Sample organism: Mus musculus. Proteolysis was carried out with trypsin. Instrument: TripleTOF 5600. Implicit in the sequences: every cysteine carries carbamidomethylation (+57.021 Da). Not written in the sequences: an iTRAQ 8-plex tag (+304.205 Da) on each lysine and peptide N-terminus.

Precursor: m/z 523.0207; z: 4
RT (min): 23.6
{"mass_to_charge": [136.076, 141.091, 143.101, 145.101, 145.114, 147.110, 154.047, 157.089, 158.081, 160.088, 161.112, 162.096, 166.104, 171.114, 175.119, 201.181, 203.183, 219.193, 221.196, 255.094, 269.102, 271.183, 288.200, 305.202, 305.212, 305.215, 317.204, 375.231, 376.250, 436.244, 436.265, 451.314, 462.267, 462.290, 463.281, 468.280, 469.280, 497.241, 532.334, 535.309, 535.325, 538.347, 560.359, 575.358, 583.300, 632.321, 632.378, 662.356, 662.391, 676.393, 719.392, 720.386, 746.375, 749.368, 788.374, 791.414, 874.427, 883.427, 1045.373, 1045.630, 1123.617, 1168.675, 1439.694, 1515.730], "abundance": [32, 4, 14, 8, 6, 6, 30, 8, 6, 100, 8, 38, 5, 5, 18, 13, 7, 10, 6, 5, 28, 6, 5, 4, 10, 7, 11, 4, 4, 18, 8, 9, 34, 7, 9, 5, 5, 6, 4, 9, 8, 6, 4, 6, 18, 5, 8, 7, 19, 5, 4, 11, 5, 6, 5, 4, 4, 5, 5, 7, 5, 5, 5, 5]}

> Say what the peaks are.
y1 175.119; y2 288.200; y3 375.231; y4 462.267; y5 575.358; y6 632.378; y7 719.392; b1 468.280; b2 583.300; b3 746.375; b4 874.427; b9-H2O 1439.694; immonium Y 136.076; intact tag 305.212

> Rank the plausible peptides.
1. YDYQRQPDSGISSIR (0.99)

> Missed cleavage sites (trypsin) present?
The enzyme failed to cut after R5, giving a count of 1.

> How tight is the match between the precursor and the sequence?
A theoretical m/z of 523.0208 puts the error at -0.3 ppm.

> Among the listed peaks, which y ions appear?
y1, y2, y3, y4, y5, y6 and y7.

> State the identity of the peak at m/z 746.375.
The signal at m/z 746.375 corresponds to b3, namely the first 3 residues (YDY), charge 1+.